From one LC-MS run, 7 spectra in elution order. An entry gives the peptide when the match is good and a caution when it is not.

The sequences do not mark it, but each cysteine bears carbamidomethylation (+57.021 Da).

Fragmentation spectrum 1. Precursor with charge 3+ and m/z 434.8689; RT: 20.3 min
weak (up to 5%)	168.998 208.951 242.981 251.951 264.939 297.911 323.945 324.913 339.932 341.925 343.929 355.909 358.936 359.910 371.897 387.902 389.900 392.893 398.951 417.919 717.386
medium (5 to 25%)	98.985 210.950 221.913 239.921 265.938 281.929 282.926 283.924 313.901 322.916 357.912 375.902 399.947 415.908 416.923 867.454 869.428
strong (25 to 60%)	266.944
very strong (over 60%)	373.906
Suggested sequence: none found
Measured neutral mass: 1301.585 Da

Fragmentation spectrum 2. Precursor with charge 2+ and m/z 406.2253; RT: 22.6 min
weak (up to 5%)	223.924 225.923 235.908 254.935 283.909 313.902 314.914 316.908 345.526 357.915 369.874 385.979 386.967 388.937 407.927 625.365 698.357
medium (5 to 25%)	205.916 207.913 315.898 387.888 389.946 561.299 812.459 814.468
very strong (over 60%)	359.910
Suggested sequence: LHDASLR (prob. 60%)
Measured neutral mass: 810.436 Da
Annotation:
y5	561.299
y6	698.357

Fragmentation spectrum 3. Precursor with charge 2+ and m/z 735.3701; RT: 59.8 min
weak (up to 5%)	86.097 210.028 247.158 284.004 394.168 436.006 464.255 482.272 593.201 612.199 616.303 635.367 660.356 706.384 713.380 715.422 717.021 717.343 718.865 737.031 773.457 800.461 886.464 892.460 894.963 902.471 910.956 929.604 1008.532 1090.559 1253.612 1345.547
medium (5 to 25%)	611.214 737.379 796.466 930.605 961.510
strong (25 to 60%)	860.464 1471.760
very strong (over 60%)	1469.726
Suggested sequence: unknown
Measured neutral mass: 1468.726 Da

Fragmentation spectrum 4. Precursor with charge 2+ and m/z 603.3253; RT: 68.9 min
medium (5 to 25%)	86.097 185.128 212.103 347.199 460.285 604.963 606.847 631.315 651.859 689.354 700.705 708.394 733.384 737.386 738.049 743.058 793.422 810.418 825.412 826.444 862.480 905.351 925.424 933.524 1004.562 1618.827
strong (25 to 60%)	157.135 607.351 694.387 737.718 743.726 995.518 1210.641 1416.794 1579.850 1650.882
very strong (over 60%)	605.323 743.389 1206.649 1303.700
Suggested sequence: unknown
Measured neutral mass: 1204.636 Da

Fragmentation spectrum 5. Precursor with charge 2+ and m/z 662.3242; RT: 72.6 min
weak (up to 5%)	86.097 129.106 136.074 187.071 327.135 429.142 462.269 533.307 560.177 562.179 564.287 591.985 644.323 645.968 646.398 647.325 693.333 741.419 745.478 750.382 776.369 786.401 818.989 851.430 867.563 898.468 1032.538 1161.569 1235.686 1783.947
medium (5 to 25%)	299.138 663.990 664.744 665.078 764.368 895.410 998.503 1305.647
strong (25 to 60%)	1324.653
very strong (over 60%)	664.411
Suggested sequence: QYDGDVLAPFAK (prob. 70%)
Measured neutral mass: 1322.634 Da
Annotation:
y4	462.269
y5	533.307
y6	646.398
y10	1032.538
b5-NH3	562.179
imm. L/I	86.097
imm. Y	136.074

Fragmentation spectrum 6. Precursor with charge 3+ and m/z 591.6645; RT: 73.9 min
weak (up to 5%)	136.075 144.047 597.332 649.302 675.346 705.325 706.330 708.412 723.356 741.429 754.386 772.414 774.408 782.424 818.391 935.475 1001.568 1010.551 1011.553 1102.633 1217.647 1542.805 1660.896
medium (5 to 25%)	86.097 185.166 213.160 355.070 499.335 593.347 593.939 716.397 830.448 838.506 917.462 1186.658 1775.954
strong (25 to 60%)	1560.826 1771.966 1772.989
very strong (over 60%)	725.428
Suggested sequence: LVETAIHHARTQQLR (prob. 40%)
Measured neutral mass: 1771.972 Da
Annotation:
y12++	716.397
y13	1560.826
y14++	830.448
b2	213.160
y13-H2O	1542.805
y13-NH3++	772.414
a2	185.166
p	1772.989
imm. L/I	86.097

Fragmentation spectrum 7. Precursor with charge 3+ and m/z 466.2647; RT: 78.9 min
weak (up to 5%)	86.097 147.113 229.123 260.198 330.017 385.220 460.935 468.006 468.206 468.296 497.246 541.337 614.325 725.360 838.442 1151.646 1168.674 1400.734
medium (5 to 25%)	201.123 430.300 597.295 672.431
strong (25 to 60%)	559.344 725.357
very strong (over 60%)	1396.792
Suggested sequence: no reliable match
Measured neutral mass: 1395.772 Da

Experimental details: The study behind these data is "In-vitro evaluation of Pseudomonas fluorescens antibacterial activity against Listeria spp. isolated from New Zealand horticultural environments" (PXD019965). Species sampled: Pseudomonas fluorescens. Cultures grown 24 h in BHI broth, pelleted; whole-cell lysates urea-denatured, cysteines alkylated with iodoacetamide, trypsin digested; nanoLC-MS/MS on TripleTOF 6600 with information-dependent acquisition, ProteinPilot search against UniProt P. fluorescens. Sample conditions: material: cells; medium: BHI broth; time: 24 h growth; extract: whole-cell lysate, tryptic digest. Digestion: trypsin. Acquired on TripleTOF 6600.